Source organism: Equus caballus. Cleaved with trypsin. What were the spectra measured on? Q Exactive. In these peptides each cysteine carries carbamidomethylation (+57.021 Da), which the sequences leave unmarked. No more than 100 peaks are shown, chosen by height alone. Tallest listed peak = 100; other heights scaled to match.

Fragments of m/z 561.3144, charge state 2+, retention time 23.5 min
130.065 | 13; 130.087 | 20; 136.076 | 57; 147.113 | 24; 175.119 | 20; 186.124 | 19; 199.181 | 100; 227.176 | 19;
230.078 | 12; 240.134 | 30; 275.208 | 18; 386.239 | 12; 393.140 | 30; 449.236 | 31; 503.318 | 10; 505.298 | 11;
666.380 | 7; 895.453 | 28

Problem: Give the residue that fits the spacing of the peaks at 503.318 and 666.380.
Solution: gap=163.062; residue=tyrosine (Y); residue mass=163.063

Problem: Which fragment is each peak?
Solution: 147.113 y1 +K | 275.208 y2 +K | 503.318 y4 +VE | 666.380 y5 +Y | 895.453 y7 +ND | 227.176 b2 +LI | 130.087 y1-NH3 | 386.239 y3-H2O | 199.181 a2 | 230.078 int ND | 393.140 int NDY | 136.076 immonium Y

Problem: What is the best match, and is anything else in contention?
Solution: LINDYVEKK, 99%

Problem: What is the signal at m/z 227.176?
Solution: The peak at m/z 227.176 comes from b2, that is, the first 2 residues (LI), charge 1+.

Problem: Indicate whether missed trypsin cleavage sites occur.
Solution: Uncut after K8; total 1.

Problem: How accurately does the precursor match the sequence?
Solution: Referenced to the computed m/z of 561.3137, the error is +1.3 ppm.

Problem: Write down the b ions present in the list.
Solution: b2.